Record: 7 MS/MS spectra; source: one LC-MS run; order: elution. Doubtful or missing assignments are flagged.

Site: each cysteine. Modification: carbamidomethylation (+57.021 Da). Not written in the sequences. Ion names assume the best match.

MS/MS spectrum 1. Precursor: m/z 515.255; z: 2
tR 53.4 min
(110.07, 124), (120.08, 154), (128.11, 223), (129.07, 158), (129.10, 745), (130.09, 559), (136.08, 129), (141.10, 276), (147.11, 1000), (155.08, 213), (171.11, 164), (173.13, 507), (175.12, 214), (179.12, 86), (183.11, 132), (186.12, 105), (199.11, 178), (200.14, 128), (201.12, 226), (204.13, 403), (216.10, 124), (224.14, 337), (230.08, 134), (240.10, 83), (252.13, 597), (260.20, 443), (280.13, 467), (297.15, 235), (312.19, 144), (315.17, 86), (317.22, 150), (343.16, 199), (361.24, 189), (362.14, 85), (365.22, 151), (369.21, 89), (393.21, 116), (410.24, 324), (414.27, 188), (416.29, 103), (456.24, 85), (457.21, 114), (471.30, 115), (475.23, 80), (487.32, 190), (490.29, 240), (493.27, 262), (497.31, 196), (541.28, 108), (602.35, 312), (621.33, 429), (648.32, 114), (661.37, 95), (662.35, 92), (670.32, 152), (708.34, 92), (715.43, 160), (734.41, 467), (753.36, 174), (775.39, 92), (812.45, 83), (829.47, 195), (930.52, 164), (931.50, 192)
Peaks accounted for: 147.11 y1+; 260.20 y2+; 416.29 y4+; 662.35 y6+; 240.10 b2+; 129.10 y1-H2O+; 130.09 y1-NH3+
Best hit: (-17.03)-QQQDMGVLK
Probability correct: 99%
Competing matches: nothing close
Molecular formula: C43H72N12O15S

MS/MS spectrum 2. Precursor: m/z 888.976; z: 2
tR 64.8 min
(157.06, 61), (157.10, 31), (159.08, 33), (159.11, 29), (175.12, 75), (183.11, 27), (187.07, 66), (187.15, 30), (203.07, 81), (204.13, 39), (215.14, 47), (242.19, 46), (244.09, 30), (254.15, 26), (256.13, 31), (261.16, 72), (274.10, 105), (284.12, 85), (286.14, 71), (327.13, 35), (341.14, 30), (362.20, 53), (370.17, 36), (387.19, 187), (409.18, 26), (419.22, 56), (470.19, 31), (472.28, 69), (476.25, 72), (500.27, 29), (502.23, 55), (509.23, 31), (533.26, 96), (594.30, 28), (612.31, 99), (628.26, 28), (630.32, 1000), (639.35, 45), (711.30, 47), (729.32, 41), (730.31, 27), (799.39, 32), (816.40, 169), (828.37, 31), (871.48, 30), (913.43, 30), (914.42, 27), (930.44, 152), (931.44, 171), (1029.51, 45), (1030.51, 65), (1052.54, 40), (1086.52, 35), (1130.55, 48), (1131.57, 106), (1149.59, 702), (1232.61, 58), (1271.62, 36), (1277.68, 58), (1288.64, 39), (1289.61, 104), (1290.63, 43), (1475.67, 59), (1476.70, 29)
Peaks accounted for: 175.12 y1+; 1052.54 y9+; 1149.59 y10+; 1277.68 y11+; 639.35 y11++; 215.14 b2+; 387.19 b4+; 500.27 b5+; 1131.57 y10-H2O+; 254.15 b3-H2O+; 187.15 a2+; 472.28 a5+; 274.10 int. TGD; 286.14 int. GDL; 476.25 int. KPSY
Best hit: LTGDLKPSYLQGEVTR
Probability correct: 90%
Competing matches: nothing close
Molecular formula: C78H129N21O26

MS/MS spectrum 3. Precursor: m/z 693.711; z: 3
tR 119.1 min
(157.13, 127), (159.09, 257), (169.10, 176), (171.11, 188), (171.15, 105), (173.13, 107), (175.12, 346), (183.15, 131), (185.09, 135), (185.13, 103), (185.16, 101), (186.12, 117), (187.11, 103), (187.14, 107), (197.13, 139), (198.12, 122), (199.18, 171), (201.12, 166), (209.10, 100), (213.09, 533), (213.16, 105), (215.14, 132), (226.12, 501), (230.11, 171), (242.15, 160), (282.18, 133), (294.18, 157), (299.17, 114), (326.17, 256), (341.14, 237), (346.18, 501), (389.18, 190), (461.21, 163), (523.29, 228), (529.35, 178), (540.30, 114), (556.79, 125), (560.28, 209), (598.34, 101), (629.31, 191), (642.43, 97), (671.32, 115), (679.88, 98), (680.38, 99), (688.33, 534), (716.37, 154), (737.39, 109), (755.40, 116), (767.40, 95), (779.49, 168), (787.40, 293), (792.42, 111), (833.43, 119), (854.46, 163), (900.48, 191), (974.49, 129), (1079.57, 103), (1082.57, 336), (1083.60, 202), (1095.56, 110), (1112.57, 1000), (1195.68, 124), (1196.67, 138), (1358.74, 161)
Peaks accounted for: 175.12 y1+; 346.18 y3+; 461.21 y4+; 560.28 y5+; 688.33 y6+; 787.40 y7+; 900.48 y8+; 1112.57 y10+; 556.79 y10++; 171.11 b2+; 299.17 b3+; 540.30 b6+; 755.40 b9+; 671.32 y6-NH3+; 523.29 b6-NH3+; 737.39 b9-H2O+; 230.11 int. AAS; 242.15 int. GLA; 326.17 int. IPD
Best hit: AVQGLAASGVIPDLVQVDGNR
Probability correct: 99%
Competing matches: nothing close
Molecular formula: C89H151N27O30

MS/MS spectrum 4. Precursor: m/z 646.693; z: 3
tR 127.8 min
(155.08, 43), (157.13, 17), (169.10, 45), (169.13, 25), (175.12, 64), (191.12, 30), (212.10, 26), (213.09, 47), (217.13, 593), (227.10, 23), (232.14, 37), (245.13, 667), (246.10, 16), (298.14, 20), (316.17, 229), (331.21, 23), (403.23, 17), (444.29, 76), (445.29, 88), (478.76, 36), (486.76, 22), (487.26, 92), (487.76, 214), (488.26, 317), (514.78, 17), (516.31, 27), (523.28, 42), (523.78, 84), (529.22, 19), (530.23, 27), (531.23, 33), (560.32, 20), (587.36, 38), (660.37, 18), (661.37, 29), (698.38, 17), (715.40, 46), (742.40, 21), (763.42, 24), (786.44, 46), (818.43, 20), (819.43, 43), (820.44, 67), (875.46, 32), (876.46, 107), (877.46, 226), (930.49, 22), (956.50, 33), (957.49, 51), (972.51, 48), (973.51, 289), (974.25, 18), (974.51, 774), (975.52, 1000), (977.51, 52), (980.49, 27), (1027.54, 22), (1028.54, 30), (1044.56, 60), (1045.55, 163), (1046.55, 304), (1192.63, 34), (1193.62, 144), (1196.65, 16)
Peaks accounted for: 175.12 y1+; 403.23 y3+; 516.31 y4+; 587.36 y5+; 715.40 y6+; 786.44 y7+; 1196.65 y11+; 742.40 b9+; 698.38 y6-NH3+; 819.43 y17-NH3++
Best hit: IGLTAGASAPEALAQAIVER
Probability correct: 90%
Competing matches: nothing close
Molecular formula: C84H144N24O28

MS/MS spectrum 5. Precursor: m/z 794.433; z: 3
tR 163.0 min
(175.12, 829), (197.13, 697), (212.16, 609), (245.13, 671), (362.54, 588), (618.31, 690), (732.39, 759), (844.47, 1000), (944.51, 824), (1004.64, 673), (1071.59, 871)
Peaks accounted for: 175.12 y1+; 844.47 y6+; 1071.59 y8+; 245.13 b2+
Best hit: MIQAGVVPVTWQQVLLEWQR
Probability correct: 60%
Competing matches: nothing close

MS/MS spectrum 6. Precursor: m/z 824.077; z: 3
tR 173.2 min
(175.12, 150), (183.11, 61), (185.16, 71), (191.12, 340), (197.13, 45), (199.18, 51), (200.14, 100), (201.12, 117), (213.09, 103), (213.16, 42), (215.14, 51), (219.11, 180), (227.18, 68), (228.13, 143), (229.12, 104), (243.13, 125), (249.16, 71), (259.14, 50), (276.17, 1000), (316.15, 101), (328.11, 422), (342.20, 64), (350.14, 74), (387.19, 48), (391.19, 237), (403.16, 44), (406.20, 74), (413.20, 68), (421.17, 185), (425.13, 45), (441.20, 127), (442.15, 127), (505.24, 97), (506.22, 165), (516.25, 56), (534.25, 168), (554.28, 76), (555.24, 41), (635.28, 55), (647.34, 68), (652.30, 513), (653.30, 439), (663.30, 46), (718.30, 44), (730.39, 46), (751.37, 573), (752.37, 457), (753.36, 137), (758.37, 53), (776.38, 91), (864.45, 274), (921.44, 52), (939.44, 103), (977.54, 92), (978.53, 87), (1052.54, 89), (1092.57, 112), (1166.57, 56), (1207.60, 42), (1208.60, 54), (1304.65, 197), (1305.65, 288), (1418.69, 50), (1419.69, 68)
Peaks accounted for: 175.12 y1+; 276.17 y2+; 391.19 y3+; 505.24 y4+; 652.30 y5+; 751.37 y6+; 864.45 y7+; 977.54 y8+; 1092.57 y9+; 1207.60 y10+; 1304.65 y11+; 1418.69 y12+; 219.11 b2+; 421.17 b4+; 534.25 b5+; 647.34 b6+; 776.38 b7+; 939.44 b8+; 1052.54 b9+; 1166.57 b10+; 259.14 y2-NH3+; 635.28 y5-NH3+; 403.16 b4-H2O+; 516.25 b5-H2O+; 758.37 b7-H2O+; 921.44 b8-H2O+; 191.12 a2+; 185.16 int. LV-CO; 199.18 int. IL-CO; 200.14 int. LN-CO; 201.12 int. DI-CO; 213.09 int. PD; 213.16 int. LV; 215.14 int. LE-CO; 227.18 int. IL; 228.13 int. LN; 229.12 int. DI; 243.13 int. LE; 316.15 int. SDI; 328.11 int. PDD; 342.20 int. DIL; 350.14 int. FSD; 406.20 int. LEY; 441.20 int. PDDL; 442.15 int. NPDD; 554.28 int. PDDLL; 1208.60 y10+ isotope; 1305.65 y11+ isotope; 1419.69 y12+ isotope
Best hit: AFSDILEYLNPDDLLVFNDTR
Probability correct: 99%
Competing matches: nothing close
Molecular formula: C112H168N26O37

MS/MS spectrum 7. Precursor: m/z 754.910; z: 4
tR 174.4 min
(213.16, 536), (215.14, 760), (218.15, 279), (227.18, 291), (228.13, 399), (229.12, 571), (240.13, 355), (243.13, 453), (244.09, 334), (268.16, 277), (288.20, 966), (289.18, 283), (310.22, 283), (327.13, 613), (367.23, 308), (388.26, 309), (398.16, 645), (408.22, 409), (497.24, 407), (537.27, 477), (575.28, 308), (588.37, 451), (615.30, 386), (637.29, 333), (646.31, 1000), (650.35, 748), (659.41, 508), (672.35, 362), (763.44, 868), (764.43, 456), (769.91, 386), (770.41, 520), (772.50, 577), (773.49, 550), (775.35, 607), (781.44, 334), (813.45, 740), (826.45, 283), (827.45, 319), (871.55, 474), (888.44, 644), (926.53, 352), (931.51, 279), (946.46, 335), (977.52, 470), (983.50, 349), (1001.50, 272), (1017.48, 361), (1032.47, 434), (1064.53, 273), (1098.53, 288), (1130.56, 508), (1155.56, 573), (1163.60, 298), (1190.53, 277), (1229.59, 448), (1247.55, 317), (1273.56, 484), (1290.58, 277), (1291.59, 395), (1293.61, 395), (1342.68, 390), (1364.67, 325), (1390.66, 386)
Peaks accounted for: 408.22 y3+; 537.27 y4+; 650.35 y5+; 763.44 y6+; 977.52 y8+; 1163.60 y10+; 781.44 y14++; 229.12 b2+; 1001.50 b9+; 1229.59 b11+; 615.30 b11++; 1342.68 b12+; 769.91 b14-H2O++; 770.41 b14-NH3++; 826.45 b15-H2O++
Best hit: LDLTADTDREVLLTLLADADVLIENFK
Probability correct: 90%
Competing matches: nothing close
Molecular formula: C134H222N32O46

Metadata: Biological source: Cupriavidus metallidurans CH34. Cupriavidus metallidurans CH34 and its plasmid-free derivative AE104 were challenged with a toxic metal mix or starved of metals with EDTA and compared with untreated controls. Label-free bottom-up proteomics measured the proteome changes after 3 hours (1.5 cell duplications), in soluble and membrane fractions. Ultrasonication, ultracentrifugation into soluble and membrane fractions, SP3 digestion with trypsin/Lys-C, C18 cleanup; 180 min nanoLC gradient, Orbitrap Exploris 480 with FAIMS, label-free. Sample details: medium: Tris-buffered mineral salt medium with sodium gluconate. The digestion used trypsin. Spectra were acquired by HCD fragmentation; the instrument was Orbitrap Exploris 480.